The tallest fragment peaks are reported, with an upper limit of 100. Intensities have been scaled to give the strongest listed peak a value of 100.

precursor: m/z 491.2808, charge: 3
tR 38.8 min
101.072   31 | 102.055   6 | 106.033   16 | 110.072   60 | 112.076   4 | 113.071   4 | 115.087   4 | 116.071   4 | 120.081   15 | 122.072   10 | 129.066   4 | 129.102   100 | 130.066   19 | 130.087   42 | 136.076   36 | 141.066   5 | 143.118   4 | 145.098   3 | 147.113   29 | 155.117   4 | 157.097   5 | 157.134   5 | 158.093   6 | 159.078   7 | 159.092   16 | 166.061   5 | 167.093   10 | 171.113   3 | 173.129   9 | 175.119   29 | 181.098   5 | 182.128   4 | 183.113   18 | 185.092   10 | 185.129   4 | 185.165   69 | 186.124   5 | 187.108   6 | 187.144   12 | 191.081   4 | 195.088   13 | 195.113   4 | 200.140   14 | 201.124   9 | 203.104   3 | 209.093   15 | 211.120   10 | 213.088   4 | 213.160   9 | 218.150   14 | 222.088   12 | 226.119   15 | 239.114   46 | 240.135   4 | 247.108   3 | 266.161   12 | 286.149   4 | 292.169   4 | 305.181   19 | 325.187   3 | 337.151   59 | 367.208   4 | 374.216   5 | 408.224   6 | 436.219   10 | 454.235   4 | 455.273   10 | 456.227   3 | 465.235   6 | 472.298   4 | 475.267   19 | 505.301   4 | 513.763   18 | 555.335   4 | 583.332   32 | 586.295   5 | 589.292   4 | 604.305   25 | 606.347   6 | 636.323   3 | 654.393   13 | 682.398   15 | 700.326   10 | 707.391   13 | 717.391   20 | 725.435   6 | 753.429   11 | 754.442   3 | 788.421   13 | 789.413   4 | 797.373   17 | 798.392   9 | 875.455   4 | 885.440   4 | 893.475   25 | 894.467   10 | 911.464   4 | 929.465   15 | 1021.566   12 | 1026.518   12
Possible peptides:
#1 VITHKWTTSLSAK - near certain, 99%
Molecular formula: C67H110N18O19 | Theoretical neutral mass: 1470.8195 Da | Precursor error: +0.8 ppm | Matched intensity: 36% | Cleavages seen: 9 of 12 | Protein's organism: Homo sapiens | Measured neutral mass: 1470.821 Da | Order not shown by the fragments: V1-I2, T3-H4, S9-L10
Annotation: 110.072 [Imm-H]; 129.102 [y(1)-H2O]; 130.087 [y(1)-NH3]; 147.113 [y(1)]; 159.092 [Imm-W]; 185.165 [a(2)]; 200.140 [y(2)-H2O]; 201.124 [y(2)-NH3]; 213.160 [b(2)]; 218.150 [y(2)]; 305.181 [y(3)]; 367.208 [int. THK]; 374.216 [b(6)-H2O^2]; 475.267 [b(8)-H2O^2]; 505.301 [y(5)]; 606.347 [y(6)]; 707.391 [y(7)]; 875.455 [y(8)-H2O]; 893.475 [y(8)]; 1021.566 [y(9)]

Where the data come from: Source organism: Homo sapiens. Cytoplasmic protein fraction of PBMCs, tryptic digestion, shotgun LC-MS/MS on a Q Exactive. Sample details: material: peripheral blood mononuclear cells; treatment: inflammatory stimulation; extract: cytoplasmic protein fraction; method: Q Exactive, shotgun LC-MS/MS. Cleavage enzyme: trypsin. Which fragmentation method? HCD.